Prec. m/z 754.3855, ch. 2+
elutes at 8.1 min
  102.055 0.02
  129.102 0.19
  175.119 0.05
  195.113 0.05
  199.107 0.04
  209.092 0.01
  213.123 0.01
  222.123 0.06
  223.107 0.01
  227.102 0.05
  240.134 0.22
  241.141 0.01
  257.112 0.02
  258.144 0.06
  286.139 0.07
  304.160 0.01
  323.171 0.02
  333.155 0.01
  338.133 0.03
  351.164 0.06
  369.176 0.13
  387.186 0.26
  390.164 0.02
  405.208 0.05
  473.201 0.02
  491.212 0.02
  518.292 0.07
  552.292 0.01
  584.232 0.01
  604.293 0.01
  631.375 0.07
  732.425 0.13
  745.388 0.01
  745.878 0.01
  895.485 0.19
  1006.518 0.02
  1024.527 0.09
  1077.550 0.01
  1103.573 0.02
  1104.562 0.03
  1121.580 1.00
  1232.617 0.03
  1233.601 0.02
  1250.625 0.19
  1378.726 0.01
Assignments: [(102.055, "a1"), (175.119, "y1"), (199.107, "int. EP-CO"), (209.092, "int. EP-H2O"), (227.102, "int. EP"), (240.134, "b2-H2O"), (258.144, "b2"), (304.160, "y2"), (369.176, "b3-H2O"), (387.186, "b3"), (390.164, "int. PEY"), (405.208, "y3"), (491.212, "int. PEYT"), (518.292, "y4"), (604.293, "int. PEYTL"), (631.375, "y5"), (732.425, "y6"), (895.485, "y7"), (1006.518, "y8-H2O"), (1024.527, "y8"), (1104.562, "y9-NH3"), (1121.580, "y9"), (1232.617, "y10-H2O"), (1233.601, "y10-NH3"), (1250.625, "y10"), (1378.726, "y11")]
Possible sequences:
1. EKEPEYTLLTER | 99%
Share of listed intensity explained: 82%; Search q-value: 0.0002

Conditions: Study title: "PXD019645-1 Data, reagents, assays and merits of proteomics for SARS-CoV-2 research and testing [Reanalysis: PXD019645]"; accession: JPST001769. Digestion enzyme: trypsin. For these measurements the instrument was Orbitrap Fusion Lumos.